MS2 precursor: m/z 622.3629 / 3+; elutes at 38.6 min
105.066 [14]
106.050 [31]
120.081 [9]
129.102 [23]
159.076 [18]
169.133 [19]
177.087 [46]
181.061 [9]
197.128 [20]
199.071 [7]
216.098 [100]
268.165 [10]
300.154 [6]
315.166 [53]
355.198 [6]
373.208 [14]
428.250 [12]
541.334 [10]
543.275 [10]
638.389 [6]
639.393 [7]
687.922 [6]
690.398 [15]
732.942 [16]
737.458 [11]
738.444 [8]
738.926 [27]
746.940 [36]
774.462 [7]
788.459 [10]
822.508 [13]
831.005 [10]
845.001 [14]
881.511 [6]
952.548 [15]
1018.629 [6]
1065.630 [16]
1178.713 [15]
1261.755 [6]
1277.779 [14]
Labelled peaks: 106.050 [y1 +S]; 177.087 [y2 +A]; 373.208 [y4 +PV]; 216.098 [b2 +SQ]; 315.166 [b3 +V]; 428.250 [b4 +L]; 543.275 [b5 +D]; 881.511 [b8 +KPL]; 952.548 [b9 +A]; 690.398 [b13++]; 746.940 [b14++ +I]; 845.001 [b16++ +PV]; 159.076 [y2-H2O]; 355.198 [y4-H2O]; 199.071 [b2-NH3]; 169.133 [int PV-CO]; 197.128 [int PV]; 268.165 [int PVA]; 300.154 [int LGE]
Sequence: SQVLDKPLAKLGEIPVAS
Match confidence: 0.99
Modifications: none
Molecular formula: C84H145N21O26
Matched intensity: 64%
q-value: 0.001
Measured neutral mass: 1864.067 Da

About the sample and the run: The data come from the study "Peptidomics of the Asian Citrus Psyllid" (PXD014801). The sample material stems from Diaphorina citri. The spectra come from peptides that were not subjected to protease digestion. The experiment used Orbitrap Fusion Lumos as its mass spectrometer.